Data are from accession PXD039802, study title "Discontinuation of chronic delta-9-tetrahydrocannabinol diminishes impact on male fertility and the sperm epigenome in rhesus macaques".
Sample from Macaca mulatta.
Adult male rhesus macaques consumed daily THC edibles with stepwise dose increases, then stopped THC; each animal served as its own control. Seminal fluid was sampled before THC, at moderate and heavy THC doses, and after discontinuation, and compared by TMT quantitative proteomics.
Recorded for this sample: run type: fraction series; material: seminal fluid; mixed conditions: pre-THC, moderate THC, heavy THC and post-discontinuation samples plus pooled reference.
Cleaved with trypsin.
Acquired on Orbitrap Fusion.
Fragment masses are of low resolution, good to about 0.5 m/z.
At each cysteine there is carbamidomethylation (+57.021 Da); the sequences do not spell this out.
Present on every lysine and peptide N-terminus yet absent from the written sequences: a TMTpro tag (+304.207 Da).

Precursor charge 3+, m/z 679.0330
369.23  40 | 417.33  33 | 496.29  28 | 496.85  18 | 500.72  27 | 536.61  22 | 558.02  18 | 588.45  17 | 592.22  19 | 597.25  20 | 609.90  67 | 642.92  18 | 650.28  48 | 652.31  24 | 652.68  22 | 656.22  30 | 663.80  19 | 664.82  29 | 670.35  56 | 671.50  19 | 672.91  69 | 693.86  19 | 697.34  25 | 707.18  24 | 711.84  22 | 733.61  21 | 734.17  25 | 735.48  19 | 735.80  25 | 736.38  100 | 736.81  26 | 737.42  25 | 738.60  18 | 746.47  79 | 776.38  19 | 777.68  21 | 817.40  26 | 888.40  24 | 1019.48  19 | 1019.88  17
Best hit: LGNFPWQAFTSIHGR
Certainty: 90%
Other candidates: none
Modifications: only the fixed ones; Molecular formula: C89[13C]7H140N24[15N]2O23; Calculated monoisotopic mass: 2034.0760 Da; Matched intensity: 42%; Bond coverage: 9 of 14; Order not fixed by the main ion series: L1-F4, H13-R15
Assignments: y3+ = 369.23 | b5++ = 417.33 | b8++ = 609.90 | y11++ = 650.28 | y6-H2O+ = 652.31 | y6+ = 670.35 | y6+ isotope = 671.50 | b10++ = 734.17 | b4+ = 736.38 | b11++ = 777.68 | y7+ = 817.40 | y8+ = 888.40 | b6+ = 1019.48